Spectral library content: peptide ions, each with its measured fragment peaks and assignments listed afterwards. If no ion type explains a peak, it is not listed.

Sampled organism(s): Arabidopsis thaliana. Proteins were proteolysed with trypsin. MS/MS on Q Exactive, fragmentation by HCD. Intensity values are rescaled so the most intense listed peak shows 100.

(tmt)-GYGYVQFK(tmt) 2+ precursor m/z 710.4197
120.083	8	immonium F
136.078	12	immonium Y
230.174	100	intact tag
259.201	4	a1
287.196	13	b1
376.282	37	y1
422.269	10	a2
450.265	9	b2
507.284	13	b3
523.354	17	y2
634.382	7	y3-NH3
642.357	17	a4
643.369	4	a4 isotope
651.414	18	y3
670.352	29	b4
701.409	4	precursor-H2O++
701.904	6	precursor-NH3++
741.426	9	a5
750.483	10	y4
769.422	19	b5
869.492	6	a6
897.481	20	b6
970.575	8	y6
1016.547	5	a7
1044.561	6	b7
1045.547	5	b7 isotope
1133.629	5	y7
Reliability: 0.99